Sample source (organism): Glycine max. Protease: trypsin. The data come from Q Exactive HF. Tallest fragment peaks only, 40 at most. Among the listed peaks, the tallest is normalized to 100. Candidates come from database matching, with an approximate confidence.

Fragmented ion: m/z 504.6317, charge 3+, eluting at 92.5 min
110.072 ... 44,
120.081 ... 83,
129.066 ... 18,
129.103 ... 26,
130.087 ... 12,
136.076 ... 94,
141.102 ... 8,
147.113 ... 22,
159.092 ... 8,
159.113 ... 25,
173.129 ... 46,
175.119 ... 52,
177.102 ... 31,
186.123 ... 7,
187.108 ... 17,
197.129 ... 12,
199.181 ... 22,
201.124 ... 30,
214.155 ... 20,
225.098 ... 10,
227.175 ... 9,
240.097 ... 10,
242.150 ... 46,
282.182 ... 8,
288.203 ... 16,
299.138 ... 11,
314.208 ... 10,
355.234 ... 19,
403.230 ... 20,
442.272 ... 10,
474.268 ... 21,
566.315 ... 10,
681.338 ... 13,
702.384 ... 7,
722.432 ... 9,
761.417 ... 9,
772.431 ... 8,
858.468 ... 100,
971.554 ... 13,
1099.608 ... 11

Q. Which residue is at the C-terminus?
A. Arginine (R).

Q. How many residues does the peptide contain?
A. The peptide has 13 residues.

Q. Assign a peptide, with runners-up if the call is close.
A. VSLIQIPSKEELR (99%)

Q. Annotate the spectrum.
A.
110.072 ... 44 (?),
120.081 ... 83 (?),
129.066 ... 18 (?),
129.103 ... 26 (?),
130.087 ... 12 (?),
136.076 ... 94 (?),
141.102 ... 8 (?),
147.113 ... 22 (?),
159.092 ... 8 (?),
159.113 ... 25 (a2),
173.129 ... 46 (?),
175.119 ... 52 (y1),
177.102 ... 31 (?),
186.123 ... 7 (?),
187.108 ... 17 (b2),
197.129 ... 12 (?),
199.181 ... 22 (?),
201.124 ... 30 (?),
214.155 ... 20 (?),
225.098 ... 10 (?),
227.175 ... 9 (?),
240.097 ... 10 (?),
242.150 ... 46 (?),
282.182 ... 8 (b3-H2O),
288.203 ... 16 (y2),
299.138 ... 11 (?),
314.208 ... 10 (int(SLI)),
355.234 ... 19 (int(LIQ)),
403.230 ... 20 (?),
442.272 ... 10 (?),
474.268 ... 21 (?),
566.315 ... 10 (?),
681.338 ... 13 (?),
702.384 ... 7 (?),
722.432 ... 9 (?),
761.417 ... 9 (y6),
772.431 ... 8 (?),
858.468 ... 100 (y7),
971.554 ... 13 (y8),
1099.608 ... 11 (y9)

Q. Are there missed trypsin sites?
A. n = 1; after K9.

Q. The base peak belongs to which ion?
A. The ion observed at m/z 858.468 is y7. It represents the last 7 residues (PSKEELR), charge 1+.

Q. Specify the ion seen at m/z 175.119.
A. mz=175.119; ion=y1; description=the last residue (R), charge 1+

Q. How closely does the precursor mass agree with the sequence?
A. Since the calculated m/z is 504.6312, the error works out to +0.9 ppm.